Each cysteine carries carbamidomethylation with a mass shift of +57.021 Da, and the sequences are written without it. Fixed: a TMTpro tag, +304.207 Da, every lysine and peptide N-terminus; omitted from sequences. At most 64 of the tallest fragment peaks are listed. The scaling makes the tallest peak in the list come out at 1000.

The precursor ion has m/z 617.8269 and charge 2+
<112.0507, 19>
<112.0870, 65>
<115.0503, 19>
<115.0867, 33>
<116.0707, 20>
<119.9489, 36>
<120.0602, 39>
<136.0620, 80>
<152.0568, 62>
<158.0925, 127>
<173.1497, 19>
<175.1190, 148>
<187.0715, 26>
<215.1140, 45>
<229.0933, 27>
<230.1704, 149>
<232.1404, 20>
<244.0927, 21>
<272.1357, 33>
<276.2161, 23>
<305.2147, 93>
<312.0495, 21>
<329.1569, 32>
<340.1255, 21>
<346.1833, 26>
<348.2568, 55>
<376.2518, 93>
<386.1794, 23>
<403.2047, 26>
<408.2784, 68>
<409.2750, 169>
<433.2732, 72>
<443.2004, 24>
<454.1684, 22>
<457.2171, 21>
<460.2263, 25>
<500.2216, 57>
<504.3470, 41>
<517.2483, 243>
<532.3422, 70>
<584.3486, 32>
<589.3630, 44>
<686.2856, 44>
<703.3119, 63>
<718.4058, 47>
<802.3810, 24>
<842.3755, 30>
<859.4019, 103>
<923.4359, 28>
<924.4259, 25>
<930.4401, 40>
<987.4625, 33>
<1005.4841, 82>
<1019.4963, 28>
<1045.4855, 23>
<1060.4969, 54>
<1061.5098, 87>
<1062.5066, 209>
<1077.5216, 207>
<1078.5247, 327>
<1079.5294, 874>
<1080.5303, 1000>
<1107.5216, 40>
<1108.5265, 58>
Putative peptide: AGVGEGGGGGGR
Reliability: 99%
Mods: only the fixed ones | Calculated monoisotopic mass: 1233.6387 Da | Share of listed intensity explained: 30% | Bonds covered: 10 of 11 | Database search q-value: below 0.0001 | Organism: Homo sapiens | Measured neutral mass: 1233.639 Da
Identified fragments: 175.1190 [y1], 232.1404 [y2], 346.1833 [y4], 403.2047 [y5], 460.2263 [y6], 517.2483 [y7], 703.3119 [y9], 802.3810 [y10], 859.4019 [y11], 376.2518 [b1], 433.2732 [b2], 532.3422 [b3], 589.3630 [b4], 718.4058 [b5], 158.0925 [y1-NH3], 215.1140 [y2-NH3], 272.1357 [y3-NH3], 329.1569 [y4-NH3], 386.1794 [y5-NH3], 443.2004 [y6-NH3], 500.2216 [y7-NH3], 686.2856 [y9-NH3], 842.3755 [y11-NH3], 348.2568 [a1], 504.3470 [a3], 229.0933 [internal GGGG], 244.0927 [internal GEG], 112.0870 [immonium R-NH3], 305.2147 [cleaved tag]

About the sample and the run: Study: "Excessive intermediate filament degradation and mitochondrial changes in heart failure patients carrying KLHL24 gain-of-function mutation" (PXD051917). Species sampled: Homo sapiens. The enzyme used for digestion was trypsin. MS2 spectra: HCD, acquired on Orbitrap Exploris 480.